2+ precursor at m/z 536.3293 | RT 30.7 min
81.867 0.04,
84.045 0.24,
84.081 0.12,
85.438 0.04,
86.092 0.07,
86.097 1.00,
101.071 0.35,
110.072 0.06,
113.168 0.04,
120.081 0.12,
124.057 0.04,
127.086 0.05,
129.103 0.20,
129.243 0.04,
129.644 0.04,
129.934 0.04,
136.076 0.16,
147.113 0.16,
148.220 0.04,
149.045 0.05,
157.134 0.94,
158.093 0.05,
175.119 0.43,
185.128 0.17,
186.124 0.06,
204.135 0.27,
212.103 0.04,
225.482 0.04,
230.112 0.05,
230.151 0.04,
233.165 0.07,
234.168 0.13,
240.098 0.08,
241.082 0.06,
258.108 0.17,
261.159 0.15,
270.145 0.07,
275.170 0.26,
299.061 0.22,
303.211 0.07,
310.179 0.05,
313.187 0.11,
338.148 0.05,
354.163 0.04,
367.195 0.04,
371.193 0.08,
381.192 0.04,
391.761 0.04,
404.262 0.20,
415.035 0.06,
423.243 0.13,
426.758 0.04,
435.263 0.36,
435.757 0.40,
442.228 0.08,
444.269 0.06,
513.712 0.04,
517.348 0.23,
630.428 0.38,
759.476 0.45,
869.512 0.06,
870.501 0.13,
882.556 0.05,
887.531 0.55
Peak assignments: y1 = 175.119, y2 = 303.211, y3 = 404.262, y4 = 517.348, y5 = 630.428, y6 = 759.476, y7 = 887.531, y7^2+ = 444.269, b2 = 185.128, b3 = 313.187, b4 = 442.228, y1-17 = 158.093, y7-18 = 869.512, y7-17 = 870.501, y7-18^2+ = 435.263, y7-17^2+ = 435.757, a2 = 157.134, QE-28 internal = 230.112, TK internal = 230.151, QE-18 internal = 240.098, QE internal = 258.108, IQE internal = 371.193, immonium E-18 = 84.045, immonium K-17 = 84.081, immonium L/I = 86.097, immonium Q = 101.071
Rank 1: AIQELLTKR - 99%
Molecular formula: C47H86N14O14
Calculated monoisotopic mass: 1070.6448 Da
Explained intensity: 68%
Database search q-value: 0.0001
Neutral mass: 1070.644 Da
Order taken from the database: A1-I2

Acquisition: Digestion was done with trypsin. These are HCD spectra acquired on Q Exactive.